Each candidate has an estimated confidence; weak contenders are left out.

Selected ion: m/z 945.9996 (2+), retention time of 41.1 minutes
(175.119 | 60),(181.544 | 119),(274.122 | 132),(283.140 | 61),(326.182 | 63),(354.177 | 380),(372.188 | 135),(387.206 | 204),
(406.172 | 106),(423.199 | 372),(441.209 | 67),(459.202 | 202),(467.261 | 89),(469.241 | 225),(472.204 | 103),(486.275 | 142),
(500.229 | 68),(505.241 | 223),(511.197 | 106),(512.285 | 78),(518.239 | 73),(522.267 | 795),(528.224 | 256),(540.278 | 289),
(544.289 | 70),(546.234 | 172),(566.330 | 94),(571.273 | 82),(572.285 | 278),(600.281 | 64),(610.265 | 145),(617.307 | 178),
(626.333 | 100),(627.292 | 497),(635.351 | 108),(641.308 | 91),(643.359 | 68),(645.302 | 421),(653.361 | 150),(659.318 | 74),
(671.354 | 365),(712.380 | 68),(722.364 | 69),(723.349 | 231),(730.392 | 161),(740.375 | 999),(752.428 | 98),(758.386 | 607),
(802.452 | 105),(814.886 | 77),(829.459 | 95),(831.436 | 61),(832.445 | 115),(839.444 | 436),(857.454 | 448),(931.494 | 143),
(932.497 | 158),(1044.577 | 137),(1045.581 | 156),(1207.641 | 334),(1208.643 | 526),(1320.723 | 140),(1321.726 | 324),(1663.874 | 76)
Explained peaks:
  175.119 y1
  472.204 b5
  571.273 b6
  802.452 y8
  931.494 y9
  932.497 y9 iso1
  1044.577 y10
  1045.581 y10 iso1
  1207.641 y11
  1320.723 y12
Putative IDs:
#1 VEAGDVIYIEANSGAVKR | 90%
Modified residues: none; Calculated monoisotopic mass: 1889.9847 Da; Share of listed intensity explained: 11%; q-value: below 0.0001; Protein: RuvB-like 1 (RUVBL1, Q9Y265); Position in protein: 185-202; Protein's organism: Homo sapiens; Observed mass: 1889.985 Da; Residues whose order the peaks leave open: V1-D5, A11-K17

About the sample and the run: Species: Homo sapiens. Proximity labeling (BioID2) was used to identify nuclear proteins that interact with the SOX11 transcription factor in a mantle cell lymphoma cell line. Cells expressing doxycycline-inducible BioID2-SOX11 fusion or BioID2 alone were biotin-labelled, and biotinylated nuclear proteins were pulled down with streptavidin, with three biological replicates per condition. Sample details: strain: JVM2; material: nuclear protein extract; genotype: BioID2 only (control); treatment: doxycycline 0.1 ug/mL and biotin 50 uM; time: 24 h; extract: streptavidin pull-down of biotinylated proteins. Digested with trypsin. Mass spectrometer: Orbitrap Fusion Lumos. Fragmentation method: HCD.